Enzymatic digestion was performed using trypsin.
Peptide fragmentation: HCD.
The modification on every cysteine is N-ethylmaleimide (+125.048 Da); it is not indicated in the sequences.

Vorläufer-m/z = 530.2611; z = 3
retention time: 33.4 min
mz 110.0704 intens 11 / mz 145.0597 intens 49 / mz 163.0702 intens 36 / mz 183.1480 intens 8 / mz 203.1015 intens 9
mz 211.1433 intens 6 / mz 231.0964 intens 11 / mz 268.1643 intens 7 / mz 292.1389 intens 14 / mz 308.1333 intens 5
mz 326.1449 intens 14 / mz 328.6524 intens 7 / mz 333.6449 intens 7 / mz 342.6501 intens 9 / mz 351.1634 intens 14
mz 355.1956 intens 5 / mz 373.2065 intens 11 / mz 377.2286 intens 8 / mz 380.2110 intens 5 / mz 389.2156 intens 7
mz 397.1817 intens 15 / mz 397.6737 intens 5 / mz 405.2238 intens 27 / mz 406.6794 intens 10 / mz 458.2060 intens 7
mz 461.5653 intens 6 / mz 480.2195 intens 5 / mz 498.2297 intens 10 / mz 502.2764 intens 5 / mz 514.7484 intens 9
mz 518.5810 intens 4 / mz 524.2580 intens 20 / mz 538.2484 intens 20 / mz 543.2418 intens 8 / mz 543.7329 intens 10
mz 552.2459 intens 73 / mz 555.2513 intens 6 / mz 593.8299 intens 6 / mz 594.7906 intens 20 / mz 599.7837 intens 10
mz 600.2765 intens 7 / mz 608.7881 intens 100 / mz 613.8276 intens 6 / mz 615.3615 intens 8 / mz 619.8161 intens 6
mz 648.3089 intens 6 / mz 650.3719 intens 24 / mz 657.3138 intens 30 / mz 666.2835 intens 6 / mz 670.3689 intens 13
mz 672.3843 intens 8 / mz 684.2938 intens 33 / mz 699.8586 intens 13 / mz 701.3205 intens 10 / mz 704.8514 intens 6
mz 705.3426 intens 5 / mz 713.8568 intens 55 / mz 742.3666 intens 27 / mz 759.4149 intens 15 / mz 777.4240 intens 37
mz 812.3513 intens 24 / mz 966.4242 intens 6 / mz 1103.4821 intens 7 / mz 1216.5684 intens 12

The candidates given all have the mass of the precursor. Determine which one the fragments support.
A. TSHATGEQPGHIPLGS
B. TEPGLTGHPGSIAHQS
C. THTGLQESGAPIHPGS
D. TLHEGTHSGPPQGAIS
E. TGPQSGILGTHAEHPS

Best fit: A
b and y ions matched in the spectrum: 20 for A, 2 for B, 4 for C, 1 for D and 2 for E.

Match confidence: 0.99
Ion assignments: 110.07 (imm H), 145.06 (y2-H2O), 163.07 (y2), 183.15 (int IP-CO), 211.14 (int IP), 268.16 (int PLG), 292.14 (int PGH), 308.13 (b3-H2O), 326.14 (b3), 333.64 (b7-H2O²⁺), 342.65 (b7²⁺), 355.20 (y4-H2O), 373.21 (y4), 380.21 (y8-H2O²⁺), 389.22 (y8²⁺), 397.18 (b4), 397.67 (b8-H2O²⁺), 405.22 (int PGHI), 406.68 (b8²⁺), 480.22 (b5-H2O), 498.23 (b5), 502.28 (int PGHIP), 524.26 (parent-H2O³⁺), 543.24 (b11-H2O²⁺), 543.73 (b11-NH3²⁺), 552.25 (b11²⁺), 555.25 (b6), 599.78 (b12-H2O²⁺), 600.28 (b12-NH3²⁺), 608.79 (b12²⁺), 615.36 (int PGHIPL), 648.31 (b13-H2O²⁺), 657.31 (b13²⁺), 666.28 (b7-H2O), 684.29 (b7), 704.85 (b14-H2O²⁺), 705.34 (b14-NH3²⁺), 713.86 (b14²⁺), 742.37 (b15²⁺), 759.41 (y8-H2O), 777.42 (y8), 812.35 (b8), 966.42 (b10), 1103.48 (b11), 1216.57 (b12)